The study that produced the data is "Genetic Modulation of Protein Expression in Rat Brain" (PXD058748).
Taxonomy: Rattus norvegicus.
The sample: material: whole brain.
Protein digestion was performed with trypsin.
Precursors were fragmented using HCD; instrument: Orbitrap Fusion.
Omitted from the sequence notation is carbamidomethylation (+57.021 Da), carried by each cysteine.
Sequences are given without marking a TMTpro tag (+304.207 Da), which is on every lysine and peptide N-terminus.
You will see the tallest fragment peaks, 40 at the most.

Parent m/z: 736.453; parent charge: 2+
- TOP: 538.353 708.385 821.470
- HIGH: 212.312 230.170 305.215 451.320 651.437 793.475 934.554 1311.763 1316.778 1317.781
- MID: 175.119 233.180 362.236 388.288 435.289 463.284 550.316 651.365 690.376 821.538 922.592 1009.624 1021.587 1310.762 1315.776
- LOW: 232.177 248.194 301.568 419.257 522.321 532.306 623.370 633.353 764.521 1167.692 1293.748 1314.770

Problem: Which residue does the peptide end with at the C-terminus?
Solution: Lysine [K].

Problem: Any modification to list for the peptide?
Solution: No modifications to list.

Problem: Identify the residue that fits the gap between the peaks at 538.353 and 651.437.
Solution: The difference is 113.084, which corresponds to leucine or isoleucine (L/I), residue mass 113.084.

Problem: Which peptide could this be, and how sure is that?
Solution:
1. GTSTGIISK, very strong, 99%

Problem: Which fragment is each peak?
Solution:
y1	451.320
y2	538.353
y3	651.437
y4	764.521
y5	821.538
y6	922.592
y7	1009.624
b1	362.236
b2	463.284
b3	550.316
b4	651.365
b5	708.385
b6	821.470
b7	934.554
b8	1021.587
b3-18	532.306
b4-18	633.353
b5-18	690.376
a2	435.289
a3	522.321
a4	623.370
a6	793.475
intact tag	305.215

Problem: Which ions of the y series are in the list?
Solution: y1, y2, y3, y4, y5, y6 and y7.